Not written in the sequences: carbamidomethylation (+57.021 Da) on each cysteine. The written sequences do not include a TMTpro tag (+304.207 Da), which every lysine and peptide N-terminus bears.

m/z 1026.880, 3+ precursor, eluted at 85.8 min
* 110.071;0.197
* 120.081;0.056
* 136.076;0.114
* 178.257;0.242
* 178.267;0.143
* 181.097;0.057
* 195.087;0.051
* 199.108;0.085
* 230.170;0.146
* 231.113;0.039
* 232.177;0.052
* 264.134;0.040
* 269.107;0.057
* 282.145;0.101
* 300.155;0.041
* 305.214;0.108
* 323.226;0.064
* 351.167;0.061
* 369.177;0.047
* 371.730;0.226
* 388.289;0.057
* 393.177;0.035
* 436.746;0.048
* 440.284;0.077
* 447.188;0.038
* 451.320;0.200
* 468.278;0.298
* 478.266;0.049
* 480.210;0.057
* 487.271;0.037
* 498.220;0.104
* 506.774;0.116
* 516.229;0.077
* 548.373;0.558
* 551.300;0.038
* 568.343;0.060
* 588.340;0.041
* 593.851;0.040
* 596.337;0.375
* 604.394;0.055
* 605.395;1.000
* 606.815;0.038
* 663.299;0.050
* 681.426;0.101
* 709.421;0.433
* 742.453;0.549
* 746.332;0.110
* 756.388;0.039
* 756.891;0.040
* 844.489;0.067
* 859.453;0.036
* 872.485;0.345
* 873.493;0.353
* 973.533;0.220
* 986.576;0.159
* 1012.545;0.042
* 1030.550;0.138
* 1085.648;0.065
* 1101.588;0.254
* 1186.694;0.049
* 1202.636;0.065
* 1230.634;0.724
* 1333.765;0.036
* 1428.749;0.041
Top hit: YQLYTGAEPTTSEFTVLMHGPK - 99%
Chemical formula: C128[13C]14H218N28[15N]4O41S | Calculated mass: 3077.6029 Da | Matched intensity: 81% | Protein match: Sarcalumenin (Srl, Q7TQ48) | Position in protein: 120-141 | Order taken from the database: P9-E13
Peak labels:
m/z 605.395: y(3)
m/z 1230.634: b(8)
m/z 548.373: y(2)
m/z 742.453: y(4)
m/z 709.421: b(3)
m/z 596.337: b(2)
m/z 873.493: y(5)
m/z 872.485: b(4)
m/z 468.278: b(1)
m/z 1101.588: b(7)
m/z 371.730: y(4)^2
m/z 973.533: b(5)
m/z 451.320: y(1)
m/z 110.071: imm H
m/z 986.576: y(6)
m/z 1030.550: b(6)
m/z 136.076: imm Y
m/z 305.214: whole tag
m/z 282.145: int PTT-H2O
m/z 681.426: a(3)
m/z 199.108: int PT
m/z 516.229: int PTTSE
m/z 440.284: a(1)
m/z 844.489: a(4)
m/z 1085.648: y(7)
m/z 1202.636: a(8)
m/z 568.343: a(2)
m/z 269.107: int MH
m/z 181.097: int PT-H2O
m/z 120.081: imm F
m/z 195.087: int HG
m/z 663.299: int PTTSEF
m/z 1186.694: y(8)
m/z 1012.545: b(6)-H2O
m/z 300.155: int PTT
m/z 593.851: y(8)^2
m/z 1333.765: y(9)
m/z 393.177: int YTGA

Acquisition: Organism: Mus musculus. Sample conditions: material: heart. The protease here was trypsin. Mass spectrometer Orbitrap Fusion Lumos, fragmentation HCD.